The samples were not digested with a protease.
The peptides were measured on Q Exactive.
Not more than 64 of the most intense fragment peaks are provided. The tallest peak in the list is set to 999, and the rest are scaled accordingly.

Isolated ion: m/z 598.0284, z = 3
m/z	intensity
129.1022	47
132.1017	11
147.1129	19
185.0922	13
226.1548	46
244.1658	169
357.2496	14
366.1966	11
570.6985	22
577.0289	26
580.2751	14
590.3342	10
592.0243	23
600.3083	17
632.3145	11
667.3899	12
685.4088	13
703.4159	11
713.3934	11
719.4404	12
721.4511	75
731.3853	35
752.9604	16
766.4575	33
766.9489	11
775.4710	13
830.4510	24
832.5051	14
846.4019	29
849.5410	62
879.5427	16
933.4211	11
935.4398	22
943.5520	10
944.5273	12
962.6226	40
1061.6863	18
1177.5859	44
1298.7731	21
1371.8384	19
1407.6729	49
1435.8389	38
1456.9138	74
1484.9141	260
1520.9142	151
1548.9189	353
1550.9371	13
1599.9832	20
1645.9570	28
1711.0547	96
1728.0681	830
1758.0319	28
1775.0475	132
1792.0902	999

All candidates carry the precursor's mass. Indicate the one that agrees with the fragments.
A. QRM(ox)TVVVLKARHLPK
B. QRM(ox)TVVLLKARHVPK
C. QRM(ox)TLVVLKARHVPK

Best fit: A

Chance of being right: 99%
Identified fragments:
147.1129 → y1
244.1658 → y2
357.2496 → y3
721.4511 → y6
849.5410 → y7
962.6226 → y8
1061.6863 → y9
832.5051 → y14 2+
632.3145 → b5
731.3853 → b6
366.1966 → b6 2+
830.4510 → b7
943.5520 → b8
1298.7731 → b11
1435.8389 → b12
1548.9189 → b13
1645.9570 → b14
129.1022 → y1-H2O
226.1548 → y2-H2O
667.3899 → b6-CH4SO
879.5427 → b8-CH4SO
1371.8384 → b12-CH4SO
1484.9141 → b13-CH4SO
766.4575 → b13-NH3 2+
1520.9142 → a13
592.0243 → precursor-H2O 3+